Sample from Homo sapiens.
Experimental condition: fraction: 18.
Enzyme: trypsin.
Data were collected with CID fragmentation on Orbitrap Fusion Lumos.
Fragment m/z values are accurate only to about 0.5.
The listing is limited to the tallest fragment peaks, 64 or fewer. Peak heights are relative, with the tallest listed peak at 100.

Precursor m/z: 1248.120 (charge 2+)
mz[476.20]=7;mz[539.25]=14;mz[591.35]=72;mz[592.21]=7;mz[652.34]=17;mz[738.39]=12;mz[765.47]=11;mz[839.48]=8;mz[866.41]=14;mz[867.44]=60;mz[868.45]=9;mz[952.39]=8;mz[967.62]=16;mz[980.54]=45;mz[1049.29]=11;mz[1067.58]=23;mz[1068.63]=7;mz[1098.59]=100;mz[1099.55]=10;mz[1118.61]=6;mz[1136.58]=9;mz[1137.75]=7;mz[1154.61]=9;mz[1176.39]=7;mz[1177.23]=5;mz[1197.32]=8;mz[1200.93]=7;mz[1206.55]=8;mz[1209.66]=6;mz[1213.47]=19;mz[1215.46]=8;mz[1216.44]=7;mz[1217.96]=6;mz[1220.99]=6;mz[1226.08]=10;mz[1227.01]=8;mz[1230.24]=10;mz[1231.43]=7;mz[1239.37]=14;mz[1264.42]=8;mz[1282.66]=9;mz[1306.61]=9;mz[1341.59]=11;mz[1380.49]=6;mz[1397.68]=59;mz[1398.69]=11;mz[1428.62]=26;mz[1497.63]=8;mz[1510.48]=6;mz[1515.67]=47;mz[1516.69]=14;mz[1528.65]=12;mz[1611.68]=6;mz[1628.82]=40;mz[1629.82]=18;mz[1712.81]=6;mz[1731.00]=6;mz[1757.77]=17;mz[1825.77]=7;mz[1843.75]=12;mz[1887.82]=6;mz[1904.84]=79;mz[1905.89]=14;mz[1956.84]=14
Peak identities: 539.25 is y4; 652.34 is y5; 765.47 is y6; 866.41 is y7; 967.62 is y8; 1098.59 is y9; 1213.47 is y10; 1341.59 is y11; 1428.62 is y12; 1515.67 is y13; 1628.82 is y14; 1757.77 is y15; 1904.84 is y16; 476.20 is b2; 591.35 is b3; 738.39 is b4; 867.44 is b5; 980.54 is b6; 1067.58 is b7; 1154.61 is b8; 1282.66 is b9; 1397.68 is b10; 1528.65 is b11; 1731.00 is b13; 1843.75 is b14; 1956.84 is b15; 1497.63 is y13-H2O; 1887.82 is y16-NH3; 1136.58 is b8-H2O; 1712.81 is b13-H2O; 1825.77 is b14-H2O; 839.48 is a5; 1239.37 is precursor-H2O++; 592.21 is b3 iso1; 868.45 is b5 iso1; 1068.63 is b7 iso1; 1099.55 is y9 iso1; 1137.75 is b8-H2O iso1; 1398.69 is b10 iso1; 1516.69 is y13 iso1; 1905.89 is y16 iso1
Proposed peptides: {"[TMT6plex]-VFDFELSSQDMTTLLSYNR": 0.99}
Mods: a TMT 6/10/11-plex tag on the N-terminus | Elemental formula: C108[13C]4H172N25[15N]O36S | Backbone bonds with an ion: 14 of 18 | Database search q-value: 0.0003 | Source protein: Aldo-keto reductase family 1 member B1 (AKR1B1, P15121) | Species: Homo sapiens